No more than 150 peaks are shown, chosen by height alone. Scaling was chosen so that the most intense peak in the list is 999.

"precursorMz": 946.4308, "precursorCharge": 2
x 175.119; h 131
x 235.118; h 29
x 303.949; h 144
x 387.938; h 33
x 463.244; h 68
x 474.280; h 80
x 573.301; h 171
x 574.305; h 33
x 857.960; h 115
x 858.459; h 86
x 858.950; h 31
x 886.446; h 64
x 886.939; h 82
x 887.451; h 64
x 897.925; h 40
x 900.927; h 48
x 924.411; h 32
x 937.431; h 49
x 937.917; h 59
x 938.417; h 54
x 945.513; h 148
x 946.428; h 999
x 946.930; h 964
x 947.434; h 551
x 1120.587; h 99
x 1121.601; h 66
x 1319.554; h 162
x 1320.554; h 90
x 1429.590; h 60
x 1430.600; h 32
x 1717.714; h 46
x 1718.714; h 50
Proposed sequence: TSIRDPC(+57.02)AGPVC(+57.02)DC(+57.02)KR, 60%
Assigned peaks: [(175.12, "y1+"), (463.24, "y3+"), (573.30, "b5+"), (574.31, "b5+ isotope"), (937.43, "precursor-H2O++"), (937.92, "precursor-NH3++"), (938.42, "precursor-NH3++ isotope"), (946.43, "precursor++"), (946.93, "precursor++ isotope"), (947.43, "precursor++ 2nd isotope"), (1319.55, "y11+"), (1320.55, "y11+ isotope"), (1429.59, "b13+"), (1430.60, "b13+ isotope"), (1717.71, "b15+"), (1718.71, "b15+ isotope")]

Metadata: Species sampled: Mus musculus. The digestion used trypsin. Spectra were recorded on Q Exactive HF using HCD fragmentation.